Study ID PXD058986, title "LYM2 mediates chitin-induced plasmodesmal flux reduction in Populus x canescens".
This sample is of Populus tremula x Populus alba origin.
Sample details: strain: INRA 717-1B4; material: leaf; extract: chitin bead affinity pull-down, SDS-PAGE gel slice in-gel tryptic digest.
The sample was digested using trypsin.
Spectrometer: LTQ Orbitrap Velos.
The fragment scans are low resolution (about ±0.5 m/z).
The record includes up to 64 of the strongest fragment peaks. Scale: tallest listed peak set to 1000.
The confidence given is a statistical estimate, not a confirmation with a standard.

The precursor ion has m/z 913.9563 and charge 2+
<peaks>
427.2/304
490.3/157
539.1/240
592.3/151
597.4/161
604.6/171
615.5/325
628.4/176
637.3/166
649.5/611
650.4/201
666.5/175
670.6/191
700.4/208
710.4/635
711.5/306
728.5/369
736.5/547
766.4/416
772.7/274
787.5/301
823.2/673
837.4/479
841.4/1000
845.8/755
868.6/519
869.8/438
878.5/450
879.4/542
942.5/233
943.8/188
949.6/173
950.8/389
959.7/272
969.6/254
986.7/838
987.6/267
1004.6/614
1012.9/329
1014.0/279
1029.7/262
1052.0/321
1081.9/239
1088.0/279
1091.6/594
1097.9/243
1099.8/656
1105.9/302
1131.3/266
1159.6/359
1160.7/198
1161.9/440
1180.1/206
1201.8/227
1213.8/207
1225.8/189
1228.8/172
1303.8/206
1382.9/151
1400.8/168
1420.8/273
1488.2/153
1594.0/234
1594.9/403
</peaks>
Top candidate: (pyro)-QSDISTLLYSSGTTGVSK (0.99)
Intensity explained: 42%
Cleavages seen: 9 of 17
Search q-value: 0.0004
Observed mass: 1825.898 Da
Order taken from the database: Q1-I4, S5-T6, T13-V16, S17-K18
Marked peaks: y6 = 592.3 | y7 = 649.5 | y8 = 736.5 | y9 = 823.2 | y10 = 986.7 | y11 = 1099.8 | y14 = 1400.8 | b4 = 427.2 | b6 = 615.5 | b7 = 728.5 | b8 = 841.4 | b9 = 1004.6 | b10 = 1091.6 | b16 = 1594.0 | y10-17 = 969.6 | b6-18 = 597.4 | b7-18 = 710.4 | b14-17 = 1420.8 | a7 = 700.4 | y7 isotope = 650.4 | b7-18 isotope = 711.5